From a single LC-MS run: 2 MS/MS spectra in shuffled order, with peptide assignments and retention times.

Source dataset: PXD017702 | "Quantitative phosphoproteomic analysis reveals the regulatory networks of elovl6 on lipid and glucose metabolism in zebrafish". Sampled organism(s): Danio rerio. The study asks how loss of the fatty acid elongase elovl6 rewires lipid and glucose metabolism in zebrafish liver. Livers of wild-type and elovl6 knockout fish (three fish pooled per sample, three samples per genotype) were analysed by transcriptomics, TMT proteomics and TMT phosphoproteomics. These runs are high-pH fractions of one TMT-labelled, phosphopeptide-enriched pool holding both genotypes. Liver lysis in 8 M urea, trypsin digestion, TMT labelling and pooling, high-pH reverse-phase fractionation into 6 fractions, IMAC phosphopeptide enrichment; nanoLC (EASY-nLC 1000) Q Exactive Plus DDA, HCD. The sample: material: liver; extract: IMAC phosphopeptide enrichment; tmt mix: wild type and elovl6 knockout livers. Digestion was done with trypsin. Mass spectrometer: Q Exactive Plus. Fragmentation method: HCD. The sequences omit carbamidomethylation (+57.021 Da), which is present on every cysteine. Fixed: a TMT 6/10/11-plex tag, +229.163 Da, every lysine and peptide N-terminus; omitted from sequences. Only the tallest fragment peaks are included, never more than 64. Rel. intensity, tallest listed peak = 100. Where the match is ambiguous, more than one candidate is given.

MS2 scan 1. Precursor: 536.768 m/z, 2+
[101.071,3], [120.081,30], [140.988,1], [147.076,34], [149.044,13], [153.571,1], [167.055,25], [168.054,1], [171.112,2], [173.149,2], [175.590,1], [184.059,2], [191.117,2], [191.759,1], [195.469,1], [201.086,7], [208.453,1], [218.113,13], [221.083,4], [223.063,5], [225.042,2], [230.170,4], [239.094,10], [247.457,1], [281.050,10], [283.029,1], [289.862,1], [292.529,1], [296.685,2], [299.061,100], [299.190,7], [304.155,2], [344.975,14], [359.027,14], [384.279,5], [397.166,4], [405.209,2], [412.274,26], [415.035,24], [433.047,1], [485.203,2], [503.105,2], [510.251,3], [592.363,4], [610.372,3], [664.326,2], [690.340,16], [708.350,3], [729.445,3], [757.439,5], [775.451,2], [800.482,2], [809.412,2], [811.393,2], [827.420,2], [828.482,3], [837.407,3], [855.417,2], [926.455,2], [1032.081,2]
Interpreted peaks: 147.076 (y(1)); 218.113 (y(2)); 397.166 (b(1)); 510.251 (b(2)); 708.350 (b(4)); 855.417 (b(5)); 926.455 (b(6)); 201.086 (y(2)-NH3); 412.274 (b(2)-H3PO4); 610.372 (b(4)-H3PO4); 690.340 (b(4)-H2O); 757.439 (b(5)-H3PO4); 837.407 (b(5)-H2O); 828.482 (b(6)-H3PO4); 827.420 (a(5)); 101.071 (immonium Q); 120.081 (immonium F); 230.170 (cleaved tag)
Peptide candidates:
1) S(+79.97)IPTFAQ (99%)
Elution time: 39.6 minutes

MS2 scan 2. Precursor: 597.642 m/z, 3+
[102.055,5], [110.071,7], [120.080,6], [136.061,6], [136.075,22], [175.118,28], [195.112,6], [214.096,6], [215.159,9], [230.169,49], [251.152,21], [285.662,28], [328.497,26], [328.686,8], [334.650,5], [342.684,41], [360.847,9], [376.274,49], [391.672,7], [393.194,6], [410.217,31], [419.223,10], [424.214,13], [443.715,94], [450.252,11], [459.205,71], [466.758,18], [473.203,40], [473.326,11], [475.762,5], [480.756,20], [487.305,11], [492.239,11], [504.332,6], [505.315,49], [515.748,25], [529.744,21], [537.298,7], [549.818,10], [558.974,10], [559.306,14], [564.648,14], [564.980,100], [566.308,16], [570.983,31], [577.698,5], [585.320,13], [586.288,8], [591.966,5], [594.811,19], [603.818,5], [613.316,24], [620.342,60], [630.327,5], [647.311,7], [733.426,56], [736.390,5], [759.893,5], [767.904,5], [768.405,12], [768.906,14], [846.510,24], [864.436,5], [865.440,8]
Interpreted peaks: 376.274 (y(1)); 505.315 (y(2)); 620.342 (y(3)); 733.426 (y(4)); 846.510 (y(5)); 251.152 (b(2)^2+); 334.650 (b(3)^2+); 391.672 (b(4)^2+); 473.203 (b(5)^2+); 529.744 (b(6)^2+); 586.288 (b(7)^2+); 487.305 (y(2)-H2O); 285.662 (b(3)-H3PO4^2+); 342.684 (b(4)-H3PO4^2+); 424.214 (b(5)-H3PO4^2+); 480.756 (b(6)-H3PO4^2+); 537.298 (b(7)-H3PO4^2+); 594.811 (b(8)-H3PO4^2+); 564.980 (p-H3PO4^3+); 591.966 (p-NH3^3+); 102.055 (immonium E); 136.075 (immonium Y); 230.169 (cleaved tag)
Peptide candidates:
1) RDS(+79.97)NYLLDEK (99%)
Elution time: 30.7 minutes